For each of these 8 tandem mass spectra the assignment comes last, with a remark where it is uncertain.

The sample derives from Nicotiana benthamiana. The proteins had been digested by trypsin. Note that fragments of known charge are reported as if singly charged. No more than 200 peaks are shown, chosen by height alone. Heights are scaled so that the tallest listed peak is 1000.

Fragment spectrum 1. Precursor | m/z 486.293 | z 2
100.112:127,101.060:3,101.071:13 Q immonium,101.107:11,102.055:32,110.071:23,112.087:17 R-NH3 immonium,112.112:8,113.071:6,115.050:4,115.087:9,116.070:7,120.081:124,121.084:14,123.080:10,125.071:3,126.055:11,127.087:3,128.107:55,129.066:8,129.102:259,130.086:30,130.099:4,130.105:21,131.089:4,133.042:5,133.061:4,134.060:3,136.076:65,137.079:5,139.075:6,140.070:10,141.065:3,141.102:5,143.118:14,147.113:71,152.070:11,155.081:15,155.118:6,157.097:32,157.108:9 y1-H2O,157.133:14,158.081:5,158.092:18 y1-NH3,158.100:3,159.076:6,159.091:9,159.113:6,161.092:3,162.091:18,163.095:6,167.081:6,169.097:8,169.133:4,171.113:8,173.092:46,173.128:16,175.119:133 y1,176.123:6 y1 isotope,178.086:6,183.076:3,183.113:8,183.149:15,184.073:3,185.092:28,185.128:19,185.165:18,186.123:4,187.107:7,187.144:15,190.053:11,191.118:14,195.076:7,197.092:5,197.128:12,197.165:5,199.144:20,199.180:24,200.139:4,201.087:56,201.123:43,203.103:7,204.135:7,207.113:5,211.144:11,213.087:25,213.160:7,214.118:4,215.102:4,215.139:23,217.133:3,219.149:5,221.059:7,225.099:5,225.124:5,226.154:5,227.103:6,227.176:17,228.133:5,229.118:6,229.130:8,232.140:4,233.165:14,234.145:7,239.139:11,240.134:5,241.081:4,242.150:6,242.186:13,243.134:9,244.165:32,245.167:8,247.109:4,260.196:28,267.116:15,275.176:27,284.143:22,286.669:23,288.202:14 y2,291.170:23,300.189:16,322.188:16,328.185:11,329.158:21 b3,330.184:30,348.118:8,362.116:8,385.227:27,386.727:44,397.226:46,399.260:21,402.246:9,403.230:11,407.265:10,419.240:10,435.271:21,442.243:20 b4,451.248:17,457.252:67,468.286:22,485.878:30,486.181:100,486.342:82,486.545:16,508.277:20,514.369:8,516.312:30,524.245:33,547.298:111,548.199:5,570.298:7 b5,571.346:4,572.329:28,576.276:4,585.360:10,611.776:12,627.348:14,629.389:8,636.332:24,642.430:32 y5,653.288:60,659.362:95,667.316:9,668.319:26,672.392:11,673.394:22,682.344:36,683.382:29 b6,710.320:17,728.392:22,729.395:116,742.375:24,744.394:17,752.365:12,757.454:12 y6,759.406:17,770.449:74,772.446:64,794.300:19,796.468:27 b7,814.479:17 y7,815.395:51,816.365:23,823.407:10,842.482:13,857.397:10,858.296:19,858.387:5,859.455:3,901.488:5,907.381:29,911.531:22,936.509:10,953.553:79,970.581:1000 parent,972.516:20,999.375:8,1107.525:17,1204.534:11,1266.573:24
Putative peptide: RGDLQLLR with an M+1 precursor
Assignment confidence: fair
Could also be: KALHSLFR (speculative)

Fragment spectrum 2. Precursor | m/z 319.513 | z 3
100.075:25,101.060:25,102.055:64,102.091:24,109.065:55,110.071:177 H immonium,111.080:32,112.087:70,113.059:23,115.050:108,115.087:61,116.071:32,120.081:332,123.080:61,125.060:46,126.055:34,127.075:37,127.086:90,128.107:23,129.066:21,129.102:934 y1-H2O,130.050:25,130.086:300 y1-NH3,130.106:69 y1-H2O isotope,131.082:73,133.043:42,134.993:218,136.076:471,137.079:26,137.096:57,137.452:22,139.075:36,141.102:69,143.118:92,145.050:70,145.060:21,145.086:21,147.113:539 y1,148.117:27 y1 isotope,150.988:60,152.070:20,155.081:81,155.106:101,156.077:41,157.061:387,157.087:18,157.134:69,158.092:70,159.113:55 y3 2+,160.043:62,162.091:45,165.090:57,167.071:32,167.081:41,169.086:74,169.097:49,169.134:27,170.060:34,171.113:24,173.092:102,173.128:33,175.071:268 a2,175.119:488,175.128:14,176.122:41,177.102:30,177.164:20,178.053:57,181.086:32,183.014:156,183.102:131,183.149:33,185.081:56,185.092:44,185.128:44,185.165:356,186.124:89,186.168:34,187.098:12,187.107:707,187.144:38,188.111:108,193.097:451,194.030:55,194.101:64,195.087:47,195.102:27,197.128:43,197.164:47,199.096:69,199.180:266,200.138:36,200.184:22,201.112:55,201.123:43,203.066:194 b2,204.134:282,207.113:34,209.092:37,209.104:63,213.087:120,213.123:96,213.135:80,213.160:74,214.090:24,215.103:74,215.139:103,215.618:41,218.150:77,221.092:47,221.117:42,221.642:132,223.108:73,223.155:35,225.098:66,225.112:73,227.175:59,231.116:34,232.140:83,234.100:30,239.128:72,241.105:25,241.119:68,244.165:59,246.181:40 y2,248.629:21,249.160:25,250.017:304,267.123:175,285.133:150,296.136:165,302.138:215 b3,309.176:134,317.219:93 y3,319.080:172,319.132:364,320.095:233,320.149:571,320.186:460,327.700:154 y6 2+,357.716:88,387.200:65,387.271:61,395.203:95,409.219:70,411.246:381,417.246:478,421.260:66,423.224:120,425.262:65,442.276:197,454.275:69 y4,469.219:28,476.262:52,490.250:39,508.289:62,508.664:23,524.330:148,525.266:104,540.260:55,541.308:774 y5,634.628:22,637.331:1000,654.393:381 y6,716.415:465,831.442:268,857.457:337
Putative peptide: SDVISHAVK with an M+1 precursor
Assignment confidence: firm
Could also be: nothing close
Modifications: none; Elemental formula: C41H70N12O14; Theoretical neutral mass: 954.5134 Da; Cleavages seen: 7 of 8

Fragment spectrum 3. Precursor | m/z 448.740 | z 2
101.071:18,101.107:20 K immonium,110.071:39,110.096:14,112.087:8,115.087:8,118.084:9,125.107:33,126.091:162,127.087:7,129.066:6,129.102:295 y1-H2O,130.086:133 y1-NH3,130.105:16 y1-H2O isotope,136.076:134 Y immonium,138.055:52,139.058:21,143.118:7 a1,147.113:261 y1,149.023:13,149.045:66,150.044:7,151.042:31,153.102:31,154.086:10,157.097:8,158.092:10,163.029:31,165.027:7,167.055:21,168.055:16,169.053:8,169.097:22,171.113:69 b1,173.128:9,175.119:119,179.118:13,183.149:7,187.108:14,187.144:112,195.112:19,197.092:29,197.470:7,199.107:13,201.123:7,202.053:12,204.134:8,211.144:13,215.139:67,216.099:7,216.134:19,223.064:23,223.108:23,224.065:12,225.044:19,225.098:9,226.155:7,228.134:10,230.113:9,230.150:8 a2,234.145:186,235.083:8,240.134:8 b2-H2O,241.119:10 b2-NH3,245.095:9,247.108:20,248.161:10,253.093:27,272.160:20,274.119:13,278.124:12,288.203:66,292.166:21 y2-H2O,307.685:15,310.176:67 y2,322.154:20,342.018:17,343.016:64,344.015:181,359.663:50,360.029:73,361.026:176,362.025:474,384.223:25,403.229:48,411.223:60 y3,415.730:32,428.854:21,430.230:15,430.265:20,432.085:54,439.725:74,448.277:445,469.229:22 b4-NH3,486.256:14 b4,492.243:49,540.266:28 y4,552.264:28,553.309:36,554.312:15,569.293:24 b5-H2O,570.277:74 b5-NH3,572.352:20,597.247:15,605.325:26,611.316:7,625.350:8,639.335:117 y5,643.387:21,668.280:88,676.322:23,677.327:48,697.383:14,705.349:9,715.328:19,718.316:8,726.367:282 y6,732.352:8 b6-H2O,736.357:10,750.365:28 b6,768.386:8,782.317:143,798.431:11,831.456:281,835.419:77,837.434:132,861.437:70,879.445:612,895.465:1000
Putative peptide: [Acetyl]-KSVETYK
Assignment confidence: good
Could also be: nothing close
Modifications: acetylation on the N-terminus; Elemental formula: C40H65N9O14; Theoretical neutral mass: 895.4651 Da; Cleavages seen: 6 of 6

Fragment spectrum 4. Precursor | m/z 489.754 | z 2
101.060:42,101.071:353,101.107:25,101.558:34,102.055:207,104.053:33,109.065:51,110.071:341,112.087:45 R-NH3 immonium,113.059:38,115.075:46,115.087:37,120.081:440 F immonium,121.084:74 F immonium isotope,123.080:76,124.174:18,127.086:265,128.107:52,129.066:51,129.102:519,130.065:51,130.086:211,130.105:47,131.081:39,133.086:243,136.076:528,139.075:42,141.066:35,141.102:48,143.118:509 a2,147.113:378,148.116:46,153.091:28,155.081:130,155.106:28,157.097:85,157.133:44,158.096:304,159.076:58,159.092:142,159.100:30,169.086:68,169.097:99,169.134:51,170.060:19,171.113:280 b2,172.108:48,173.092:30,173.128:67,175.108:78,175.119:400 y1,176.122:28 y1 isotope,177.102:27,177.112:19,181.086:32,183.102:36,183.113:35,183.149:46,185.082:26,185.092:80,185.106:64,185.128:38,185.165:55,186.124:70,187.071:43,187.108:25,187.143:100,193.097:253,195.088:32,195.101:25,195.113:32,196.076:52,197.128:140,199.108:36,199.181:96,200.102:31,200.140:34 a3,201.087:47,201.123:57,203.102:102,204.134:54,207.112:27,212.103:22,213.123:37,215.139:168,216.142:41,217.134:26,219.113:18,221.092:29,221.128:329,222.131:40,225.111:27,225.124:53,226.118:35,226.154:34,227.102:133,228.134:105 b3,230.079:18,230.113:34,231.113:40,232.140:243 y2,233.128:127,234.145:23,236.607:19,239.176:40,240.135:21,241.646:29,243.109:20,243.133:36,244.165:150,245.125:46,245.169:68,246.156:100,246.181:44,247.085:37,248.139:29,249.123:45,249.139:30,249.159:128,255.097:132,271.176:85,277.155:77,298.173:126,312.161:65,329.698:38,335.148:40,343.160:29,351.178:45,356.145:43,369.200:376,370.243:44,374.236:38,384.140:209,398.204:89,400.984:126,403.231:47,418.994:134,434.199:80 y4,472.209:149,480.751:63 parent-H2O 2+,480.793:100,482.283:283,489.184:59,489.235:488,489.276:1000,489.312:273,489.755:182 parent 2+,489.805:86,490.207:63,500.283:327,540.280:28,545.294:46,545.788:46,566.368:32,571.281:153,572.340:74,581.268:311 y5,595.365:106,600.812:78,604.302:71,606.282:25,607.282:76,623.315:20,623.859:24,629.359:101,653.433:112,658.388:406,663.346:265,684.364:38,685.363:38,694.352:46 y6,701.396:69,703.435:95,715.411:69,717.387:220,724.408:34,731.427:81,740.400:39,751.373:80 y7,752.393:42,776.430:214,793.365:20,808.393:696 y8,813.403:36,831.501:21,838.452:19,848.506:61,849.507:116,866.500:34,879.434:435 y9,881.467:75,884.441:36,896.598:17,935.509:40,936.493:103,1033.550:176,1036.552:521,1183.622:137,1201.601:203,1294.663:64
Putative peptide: VAGGLFSDGR
Assignment confidence: firm
Could also be: nothing close
Modifications: none; Elemental formula: C42H67N13O14; Theoretical neutral mass: 977.4930 Da; Cleavages seen: 8 of 9; Specificity: one end was not made by the enzyme

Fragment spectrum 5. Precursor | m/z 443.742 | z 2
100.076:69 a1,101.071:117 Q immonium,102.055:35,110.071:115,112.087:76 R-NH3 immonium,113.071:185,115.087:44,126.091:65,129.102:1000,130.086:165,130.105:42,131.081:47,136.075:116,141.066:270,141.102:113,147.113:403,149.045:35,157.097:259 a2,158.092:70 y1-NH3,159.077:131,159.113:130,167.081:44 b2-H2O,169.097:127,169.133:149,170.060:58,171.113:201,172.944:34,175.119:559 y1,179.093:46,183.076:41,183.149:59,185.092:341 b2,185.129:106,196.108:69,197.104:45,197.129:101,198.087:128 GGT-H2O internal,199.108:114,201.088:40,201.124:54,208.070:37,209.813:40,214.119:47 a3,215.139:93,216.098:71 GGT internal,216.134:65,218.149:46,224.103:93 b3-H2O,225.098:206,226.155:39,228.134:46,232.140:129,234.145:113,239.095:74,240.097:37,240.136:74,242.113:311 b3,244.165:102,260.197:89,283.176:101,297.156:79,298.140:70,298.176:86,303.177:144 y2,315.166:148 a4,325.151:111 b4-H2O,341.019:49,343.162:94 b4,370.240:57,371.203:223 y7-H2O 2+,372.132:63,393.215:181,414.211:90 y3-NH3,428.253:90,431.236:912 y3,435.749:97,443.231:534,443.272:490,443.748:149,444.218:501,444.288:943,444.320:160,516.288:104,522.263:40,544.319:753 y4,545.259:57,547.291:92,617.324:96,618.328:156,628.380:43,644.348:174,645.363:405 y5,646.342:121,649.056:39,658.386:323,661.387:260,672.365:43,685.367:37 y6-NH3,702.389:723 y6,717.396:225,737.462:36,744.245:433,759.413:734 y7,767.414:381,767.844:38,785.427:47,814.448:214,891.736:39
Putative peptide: [Delta:H(2)C(2)]-TGGTIQQR
Assignment confidence: fair
Could also be: nothing close

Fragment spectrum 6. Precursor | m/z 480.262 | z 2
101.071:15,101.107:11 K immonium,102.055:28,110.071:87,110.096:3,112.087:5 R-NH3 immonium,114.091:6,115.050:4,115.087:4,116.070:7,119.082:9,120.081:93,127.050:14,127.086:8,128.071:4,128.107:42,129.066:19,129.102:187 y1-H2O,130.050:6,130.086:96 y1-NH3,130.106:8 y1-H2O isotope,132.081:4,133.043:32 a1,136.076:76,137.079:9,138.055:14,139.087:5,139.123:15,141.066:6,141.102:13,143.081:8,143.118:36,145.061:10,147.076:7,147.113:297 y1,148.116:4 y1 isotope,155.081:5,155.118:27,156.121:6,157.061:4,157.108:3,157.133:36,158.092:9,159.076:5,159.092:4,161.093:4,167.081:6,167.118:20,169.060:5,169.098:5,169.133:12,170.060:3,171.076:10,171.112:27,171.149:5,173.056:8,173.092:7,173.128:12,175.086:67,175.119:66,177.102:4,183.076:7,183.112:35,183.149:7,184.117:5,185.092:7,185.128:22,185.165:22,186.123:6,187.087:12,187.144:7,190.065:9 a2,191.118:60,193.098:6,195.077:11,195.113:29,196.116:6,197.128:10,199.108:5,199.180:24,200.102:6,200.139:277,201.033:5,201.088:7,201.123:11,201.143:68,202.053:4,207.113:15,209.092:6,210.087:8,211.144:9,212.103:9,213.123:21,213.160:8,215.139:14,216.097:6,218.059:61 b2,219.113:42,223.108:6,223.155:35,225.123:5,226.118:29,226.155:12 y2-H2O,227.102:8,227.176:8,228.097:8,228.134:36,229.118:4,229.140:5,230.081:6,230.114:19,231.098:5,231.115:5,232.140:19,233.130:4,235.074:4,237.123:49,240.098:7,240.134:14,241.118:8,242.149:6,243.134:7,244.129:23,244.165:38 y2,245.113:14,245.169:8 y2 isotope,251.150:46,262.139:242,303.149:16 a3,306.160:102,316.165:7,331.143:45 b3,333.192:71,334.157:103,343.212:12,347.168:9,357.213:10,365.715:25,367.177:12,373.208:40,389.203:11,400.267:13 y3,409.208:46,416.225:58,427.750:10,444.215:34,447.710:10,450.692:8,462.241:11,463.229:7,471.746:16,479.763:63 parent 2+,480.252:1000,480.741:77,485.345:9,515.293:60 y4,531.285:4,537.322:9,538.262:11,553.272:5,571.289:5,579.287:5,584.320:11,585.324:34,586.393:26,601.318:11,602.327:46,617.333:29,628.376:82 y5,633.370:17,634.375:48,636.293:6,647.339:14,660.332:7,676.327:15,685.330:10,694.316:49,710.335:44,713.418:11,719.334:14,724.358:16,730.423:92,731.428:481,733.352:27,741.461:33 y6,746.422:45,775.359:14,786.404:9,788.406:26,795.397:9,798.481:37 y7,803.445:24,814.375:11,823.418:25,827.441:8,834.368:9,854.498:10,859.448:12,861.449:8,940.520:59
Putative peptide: C[Carbamidomethyl]GLIDRPK with an M+1 precursor
Assignment confidence: firm
Could also be: nothing close
Modifications: carbamidomethylation on C1; Elemental formula: C40H71N13O12S; Theoretical neutral mass: 957.5066 Da; Cleavages seen: 7 of 7

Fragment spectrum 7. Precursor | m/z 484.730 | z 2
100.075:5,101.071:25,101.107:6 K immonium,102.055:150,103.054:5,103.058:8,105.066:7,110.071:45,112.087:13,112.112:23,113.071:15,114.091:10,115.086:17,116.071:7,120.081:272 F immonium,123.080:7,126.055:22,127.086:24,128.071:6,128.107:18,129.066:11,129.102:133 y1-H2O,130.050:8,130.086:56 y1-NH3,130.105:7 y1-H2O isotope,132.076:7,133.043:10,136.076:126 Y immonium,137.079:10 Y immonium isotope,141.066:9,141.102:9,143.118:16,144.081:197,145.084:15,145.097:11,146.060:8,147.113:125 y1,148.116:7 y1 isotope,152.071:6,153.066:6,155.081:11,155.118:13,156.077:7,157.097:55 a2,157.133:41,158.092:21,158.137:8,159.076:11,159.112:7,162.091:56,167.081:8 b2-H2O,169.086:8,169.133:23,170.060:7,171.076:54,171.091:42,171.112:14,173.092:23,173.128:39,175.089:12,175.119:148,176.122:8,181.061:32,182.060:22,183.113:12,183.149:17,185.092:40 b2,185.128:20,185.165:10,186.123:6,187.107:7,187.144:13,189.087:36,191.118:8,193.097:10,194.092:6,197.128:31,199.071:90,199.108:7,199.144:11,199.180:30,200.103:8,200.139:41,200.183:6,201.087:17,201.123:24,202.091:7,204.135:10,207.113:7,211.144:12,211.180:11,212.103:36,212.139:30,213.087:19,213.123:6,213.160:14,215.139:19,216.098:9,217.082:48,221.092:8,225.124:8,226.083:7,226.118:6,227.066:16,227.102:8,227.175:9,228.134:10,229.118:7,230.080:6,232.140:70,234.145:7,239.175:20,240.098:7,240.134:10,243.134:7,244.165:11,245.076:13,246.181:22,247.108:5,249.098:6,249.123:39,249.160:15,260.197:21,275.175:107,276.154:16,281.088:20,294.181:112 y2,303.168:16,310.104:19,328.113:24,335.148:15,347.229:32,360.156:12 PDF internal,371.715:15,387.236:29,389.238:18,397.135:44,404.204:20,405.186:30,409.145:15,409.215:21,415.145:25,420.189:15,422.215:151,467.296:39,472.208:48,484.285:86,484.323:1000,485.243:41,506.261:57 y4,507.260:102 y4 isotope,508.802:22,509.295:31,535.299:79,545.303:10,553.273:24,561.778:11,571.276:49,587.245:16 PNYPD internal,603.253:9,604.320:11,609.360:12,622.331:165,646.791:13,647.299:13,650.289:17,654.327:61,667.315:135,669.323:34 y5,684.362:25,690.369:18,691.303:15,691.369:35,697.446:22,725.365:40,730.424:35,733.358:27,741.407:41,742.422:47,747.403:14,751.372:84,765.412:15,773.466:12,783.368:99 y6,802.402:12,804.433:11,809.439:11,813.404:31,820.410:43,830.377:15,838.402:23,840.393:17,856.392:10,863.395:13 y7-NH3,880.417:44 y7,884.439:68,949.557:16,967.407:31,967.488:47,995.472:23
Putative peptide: SPNYPDFK with an M+1 precursor
Assignment confidence: firm
Could also be: nothing close
Modifications: none; Elemental formula: C45H62N10O14; Theoretical neutral mass: 966.4447 Da; Cleavages seen: 6 of 7

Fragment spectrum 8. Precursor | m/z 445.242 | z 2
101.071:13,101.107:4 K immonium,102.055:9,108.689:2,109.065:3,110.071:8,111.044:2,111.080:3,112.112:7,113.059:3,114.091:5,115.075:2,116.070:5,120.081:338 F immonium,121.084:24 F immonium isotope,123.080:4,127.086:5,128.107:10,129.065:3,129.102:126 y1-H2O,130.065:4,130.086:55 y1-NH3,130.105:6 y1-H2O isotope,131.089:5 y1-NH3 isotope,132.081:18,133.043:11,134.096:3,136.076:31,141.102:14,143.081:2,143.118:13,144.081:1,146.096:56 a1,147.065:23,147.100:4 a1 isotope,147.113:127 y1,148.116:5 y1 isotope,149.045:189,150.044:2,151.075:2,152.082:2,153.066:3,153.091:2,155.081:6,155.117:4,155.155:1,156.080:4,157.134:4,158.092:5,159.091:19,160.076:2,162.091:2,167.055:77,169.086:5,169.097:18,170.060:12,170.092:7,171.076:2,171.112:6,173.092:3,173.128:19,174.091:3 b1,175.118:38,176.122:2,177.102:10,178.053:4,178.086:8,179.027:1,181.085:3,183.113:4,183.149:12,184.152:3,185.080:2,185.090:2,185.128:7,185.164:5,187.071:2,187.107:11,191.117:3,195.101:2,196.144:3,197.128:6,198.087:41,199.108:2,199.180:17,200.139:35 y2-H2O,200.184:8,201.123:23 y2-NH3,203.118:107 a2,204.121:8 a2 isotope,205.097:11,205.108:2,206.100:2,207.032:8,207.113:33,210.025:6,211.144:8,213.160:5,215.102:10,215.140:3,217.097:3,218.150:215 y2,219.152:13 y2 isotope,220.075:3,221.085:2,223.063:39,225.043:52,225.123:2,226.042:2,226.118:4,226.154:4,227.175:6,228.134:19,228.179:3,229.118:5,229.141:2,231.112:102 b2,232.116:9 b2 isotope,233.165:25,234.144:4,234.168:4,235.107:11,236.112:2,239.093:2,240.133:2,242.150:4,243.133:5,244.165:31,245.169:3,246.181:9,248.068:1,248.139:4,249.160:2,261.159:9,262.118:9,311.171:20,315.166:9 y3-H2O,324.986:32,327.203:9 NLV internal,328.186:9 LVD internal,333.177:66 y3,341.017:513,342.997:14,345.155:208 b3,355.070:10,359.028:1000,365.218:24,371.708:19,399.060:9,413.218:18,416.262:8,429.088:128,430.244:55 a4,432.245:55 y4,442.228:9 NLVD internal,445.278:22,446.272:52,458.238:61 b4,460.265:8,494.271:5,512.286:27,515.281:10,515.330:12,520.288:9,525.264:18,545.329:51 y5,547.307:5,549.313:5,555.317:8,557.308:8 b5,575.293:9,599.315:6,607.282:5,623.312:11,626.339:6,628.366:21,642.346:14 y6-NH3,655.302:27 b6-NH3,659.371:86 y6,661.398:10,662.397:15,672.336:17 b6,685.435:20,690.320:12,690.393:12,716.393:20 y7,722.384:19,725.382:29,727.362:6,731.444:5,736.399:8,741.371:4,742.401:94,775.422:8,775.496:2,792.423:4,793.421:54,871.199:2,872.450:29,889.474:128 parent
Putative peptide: [Delta:H(2)C(2)]-FGNLVDAK
Assignment confidence: fair
Could also be: nothing close